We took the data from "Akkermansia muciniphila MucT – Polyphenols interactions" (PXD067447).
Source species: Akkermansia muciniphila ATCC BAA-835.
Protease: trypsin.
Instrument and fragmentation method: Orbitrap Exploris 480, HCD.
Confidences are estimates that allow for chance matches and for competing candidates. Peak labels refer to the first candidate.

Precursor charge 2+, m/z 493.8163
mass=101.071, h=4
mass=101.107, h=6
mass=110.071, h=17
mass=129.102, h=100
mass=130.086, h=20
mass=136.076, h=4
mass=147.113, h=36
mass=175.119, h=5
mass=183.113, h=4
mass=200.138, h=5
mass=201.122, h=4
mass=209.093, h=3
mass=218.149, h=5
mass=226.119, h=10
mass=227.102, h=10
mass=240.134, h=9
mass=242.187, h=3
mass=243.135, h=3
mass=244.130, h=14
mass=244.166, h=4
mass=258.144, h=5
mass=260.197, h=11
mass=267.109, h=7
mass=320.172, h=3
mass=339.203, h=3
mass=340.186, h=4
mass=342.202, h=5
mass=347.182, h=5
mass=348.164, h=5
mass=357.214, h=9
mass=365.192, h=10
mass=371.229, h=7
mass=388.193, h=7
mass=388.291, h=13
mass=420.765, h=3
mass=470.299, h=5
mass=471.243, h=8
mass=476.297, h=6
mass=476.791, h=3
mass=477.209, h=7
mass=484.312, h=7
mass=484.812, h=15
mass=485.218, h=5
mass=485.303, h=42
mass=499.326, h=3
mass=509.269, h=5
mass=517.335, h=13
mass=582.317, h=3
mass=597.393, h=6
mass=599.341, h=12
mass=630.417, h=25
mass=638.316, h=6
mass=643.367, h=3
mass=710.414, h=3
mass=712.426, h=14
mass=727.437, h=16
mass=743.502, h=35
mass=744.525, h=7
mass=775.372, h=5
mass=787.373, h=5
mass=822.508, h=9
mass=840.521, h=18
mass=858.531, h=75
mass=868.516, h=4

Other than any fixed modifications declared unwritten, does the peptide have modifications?
Negative.

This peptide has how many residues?
8 residues in total.

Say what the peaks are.
* 129.102 = y(1)-H2O
* 858.531 = y(7)
* 485.303 = p-NH3 2+
* 147.113 = y(1)
* 743.502 = y(6)
* 630.417 = y(5)
* 130.086 = y(1)-NH3
* 840.521 = b(7)
* 727.437 = b(6)
* 484.812 = p-H2O 2+
* 244.130 = b(2)
* 517.335 = y(4)
* 388.291 = y(3)
* 599.341 = b(5)
* 260.197 = y(2)
* 227.102 = b(2)-NH3
* 226.119 = b(2)-H2O
* 357.214 = b(3)
* 822.508 = b(7)-H2O
* 240.134 = internal EK-H2O
* 471.243 = internal DILE
* 484.312 = internal ILEK
* 371.229 = internal LEK
* 101.107 = a(1)
* 342.202 = internal DIL
* 470.299 = b(4)
* 258.144 = internal EK
* 340.186 = b(3)-NH3
* 499.326 = y(4)-H2O
* 582.317 = b(5)-NH3
* 710.414 = b(6)-NH3
* 242.187 = y(2)-H2O
* 420.765 = b(7) 2+
* 339.203 = b(3)-H2O
* 243.135 = internal LE

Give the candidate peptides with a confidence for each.
KDILEKIK - confident, 99%

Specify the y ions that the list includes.
y1, y2, y3, y4, y5, y6 and y7.

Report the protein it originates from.
Glycosyl hydrolase family 98 putative carbohydrate-binding module domain-containing protein (Amuc_0026, B2UL84), residues 178 to 185.